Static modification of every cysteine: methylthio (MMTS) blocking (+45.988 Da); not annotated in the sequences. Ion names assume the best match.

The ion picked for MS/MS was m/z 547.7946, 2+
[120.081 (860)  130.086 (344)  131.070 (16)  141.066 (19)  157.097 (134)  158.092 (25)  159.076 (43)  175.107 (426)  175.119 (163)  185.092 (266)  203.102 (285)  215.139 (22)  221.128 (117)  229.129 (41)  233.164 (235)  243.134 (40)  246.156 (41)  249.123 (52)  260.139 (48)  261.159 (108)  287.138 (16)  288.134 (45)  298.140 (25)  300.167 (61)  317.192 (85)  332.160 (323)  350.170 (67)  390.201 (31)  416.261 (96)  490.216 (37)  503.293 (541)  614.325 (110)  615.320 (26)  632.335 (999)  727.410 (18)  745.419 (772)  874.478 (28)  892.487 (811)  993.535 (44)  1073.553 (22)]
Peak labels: [(632.335, "y6"), (120.081, "F immonium"), (892.487, "y8"), (745.419, "y7"), (503.293, "y5"), (175.107, "a2"), (332.160, "b3-H2O"), (203.102, "b2"), (185.092, "b2-H2O"), (233.164, "internal-FL-CO"), (175.119, "y1"), (221.128, "internal-TF-CO"), (614.325, "y6-H2O"), (261.159, "internal-FL"), (416.261, "y4"), (317.192, "y3"), (350.170, "b3"), (300.167, "y3-NH3"), (249.123, "internal-TF"), (993.535, "y9"), (229.129, "y2-NH3"), (246.156, "y2"), (243.134, "internal-LE"), (390.201, "internal-FLE"), (874.478, "y8-H2O"), (158.092, "y1-NH3"), (215.139, "internal-LE-CO"), (727.410, "y7-H2O")]
Candidate: TTFLESVAAR (confidence 0.99)
PTMs: none
Molecular formula: C48H79N13O16
Intensity explained: 90%
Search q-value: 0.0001
Taxon: Marchantia polymorpha
Observed mass: 1093.575 Da
Residues the ladder does not order: none

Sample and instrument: The origin of the sample is Marchantia polymorpha. Digested with trypsin. The instrument was Orbitrap Exploris 480, and the fragmentation method was HCD.